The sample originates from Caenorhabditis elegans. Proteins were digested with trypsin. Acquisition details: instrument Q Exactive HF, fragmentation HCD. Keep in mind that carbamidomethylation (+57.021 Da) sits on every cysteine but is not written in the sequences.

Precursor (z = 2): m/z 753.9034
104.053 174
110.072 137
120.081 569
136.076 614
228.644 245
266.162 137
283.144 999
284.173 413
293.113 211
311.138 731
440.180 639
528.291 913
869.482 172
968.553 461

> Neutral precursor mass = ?
1505.792 Da, obtained as 2 × (m/z − 1.00728).

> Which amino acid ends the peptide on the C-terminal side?
K, lysine.

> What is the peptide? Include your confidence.
  FYEVVLIDPFHK (firm)

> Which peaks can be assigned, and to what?
110.072 [imm H]; 120.081 [imm F]; 136.076 [imm Y]; 266.162 [y2-H2O]; 283.144 [a2]; 284.173 [y2]; 293.113 [YE internal]; 311.138 [b2]; 440.180 [b3]; 528.291 [y4]; 869.482 [y7]; 968.553 [y8]

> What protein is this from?
Large ribosomal subunit protein eL15 (rpl-15, P91374), residues 129 to 140.

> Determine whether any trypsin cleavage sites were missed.
Missed sites: 0.

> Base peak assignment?
m/z 283.144 = a2; the first 2 residues (FY), charge 1+, minus CO.

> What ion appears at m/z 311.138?
You are looking at b2 at m/z 311.138, which corresponds to the first 2 residues (FY), charge 1+.